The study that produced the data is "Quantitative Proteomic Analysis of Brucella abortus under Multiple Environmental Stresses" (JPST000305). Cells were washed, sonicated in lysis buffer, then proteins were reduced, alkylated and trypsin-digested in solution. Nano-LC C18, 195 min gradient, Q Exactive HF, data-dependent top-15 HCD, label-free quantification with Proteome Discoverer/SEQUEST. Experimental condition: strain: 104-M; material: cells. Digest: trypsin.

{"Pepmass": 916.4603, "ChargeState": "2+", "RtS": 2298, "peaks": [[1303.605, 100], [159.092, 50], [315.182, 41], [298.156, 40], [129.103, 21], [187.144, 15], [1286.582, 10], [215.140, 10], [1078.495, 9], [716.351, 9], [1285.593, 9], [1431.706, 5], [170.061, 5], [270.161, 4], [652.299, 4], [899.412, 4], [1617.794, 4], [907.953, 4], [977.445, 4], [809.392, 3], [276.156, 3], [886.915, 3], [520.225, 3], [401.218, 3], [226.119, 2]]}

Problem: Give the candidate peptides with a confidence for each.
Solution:
#1 TIWKPQTNTELDEEK | 99%

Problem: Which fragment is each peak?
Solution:
129.103	y1-H2O
159.092	imm W
187.144	a2
215.140	b2
226.119	internal PQ
276.156	y2
315.182	internal WK
401.218	b3
520.225	y4
652.299	y11²⁺
716.351	y12²⁺
809.392	y13²⁺
907.953	p-NH3²⁺
977.445	y8
1078.495	y9
1285.593	y11-H2O
1286.582	y11-NH3
1303.605	y11
1431.706	y12
1617.794	y13